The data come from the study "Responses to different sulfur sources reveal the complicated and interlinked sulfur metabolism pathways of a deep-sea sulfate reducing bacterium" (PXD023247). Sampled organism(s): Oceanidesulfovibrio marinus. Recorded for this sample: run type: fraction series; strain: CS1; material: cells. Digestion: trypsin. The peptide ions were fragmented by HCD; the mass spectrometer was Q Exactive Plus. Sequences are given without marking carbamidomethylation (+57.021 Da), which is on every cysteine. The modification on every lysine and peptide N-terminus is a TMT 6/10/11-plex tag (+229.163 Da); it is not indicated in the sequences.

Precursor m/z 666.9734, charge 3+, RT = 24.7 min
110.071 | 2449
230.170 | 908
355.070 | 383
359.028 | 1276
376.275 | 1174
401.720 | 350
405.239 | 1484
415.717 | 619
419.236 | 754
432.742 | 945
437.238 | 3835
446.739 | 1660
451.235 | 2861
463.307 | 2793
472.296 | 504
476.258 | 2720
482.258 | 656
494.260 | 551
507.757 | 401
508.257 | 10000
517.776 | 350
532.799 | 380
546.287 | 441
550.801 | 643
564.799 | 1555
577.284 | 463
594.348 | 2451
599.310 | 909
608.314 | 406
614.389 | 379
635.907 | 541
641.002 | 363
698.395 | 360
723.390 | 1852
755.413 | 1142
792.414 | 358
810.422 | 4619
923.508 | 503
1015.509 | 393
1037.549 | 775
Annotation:
- b2 +EL, 472.30
- b4 +PE, 698.40
- b5 +G, 755.41
- b6^2 +H, 446.74
- b7^2 +A, 482.26
- b8^2 +A, 517.78
- b9^2 +G, 546.29
- H immonium, 110.07
- whole tag, 230.17
First choice: ELPEGHAAGVACDHCF
Match probability: 0.80